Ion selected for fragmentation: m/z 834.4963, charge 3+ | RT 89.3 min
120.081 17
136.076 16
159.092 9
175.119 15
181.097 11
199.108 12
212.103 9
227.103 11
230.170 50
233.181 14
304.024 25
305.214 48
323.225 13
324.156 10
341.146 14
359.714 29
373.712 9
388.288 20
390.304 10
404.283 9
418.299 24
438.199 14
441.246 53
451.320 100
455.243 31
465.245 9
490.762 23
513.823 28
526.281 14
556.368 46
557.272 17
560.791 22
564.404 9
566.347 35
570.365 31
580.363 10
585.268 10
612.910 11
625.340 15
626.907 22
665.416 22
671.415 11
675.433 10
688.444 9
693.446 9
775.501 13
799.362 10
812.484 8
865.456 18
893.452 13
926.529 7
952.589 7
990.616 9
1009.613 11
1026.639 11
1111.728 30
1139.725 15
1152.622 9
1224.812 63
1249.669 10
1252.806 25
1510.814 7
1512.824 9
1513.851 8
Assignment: [TMTpro]-INRPALGILPPENFVDK[TMTpro]
Confidence: 99%
PTMs: a TMTpro tag on the N-terminus and a TMTpro tag on K17
Molecular formula: C103[13C]14H191N25[15N]4O30
Calculated mass: 2500.4663 Da
Mass error: +0.3 ppm
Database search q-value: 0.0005
Source protein: 4-aminobutyrate aminotransferase, mitochondrial (Abat, P50554)
Position in protein: 126-142
Termini: one end was not made by the enzyme
Peak assignments:
| m/z | ion |
|---|---|
| 451.320 | y1 |
| 566.347 | y2 |
| 665.416 | y3 |
| 812.484 | y4 |
| 926.529 | y5 |
| 1152.622 | y7 |
| 1249.669 | y8 |
| 625.340 | y8++ |
| 418.299 | b1 |
| 688.444 | b3 |
| 1026.639 | b7 |
| 513.823 | b7++ |
| 1139.725 | b8 |
| 570.365 | b8++ |
| 1252.806 | b9 |
| 626.907 | b9++ |
| 675.433 | b10++ |
| 671.415 | b3-NH3 |
| 952.589 | b6-NH3 |
| 1009.613 | b7-NH3 |
| 390.304 | a1 |
| 1111.728 | a8 |
| 1224.812 | a9 |
| 324.156 | PPE internal |
| 341.146 | PEN internal |
| 438.199 | PPEN internal |
| 585.268 | PPENF internal |
| 120.081 | imm F |
| 305.214 | intact tag |

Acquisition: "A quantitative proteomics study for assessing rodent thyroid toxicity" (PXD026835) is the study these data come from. The sample was prepared from Rattus norvegicus. Digestion enzyme: trypsin. Instrument used: Q Exactive HF. Fragmentation used: HCD.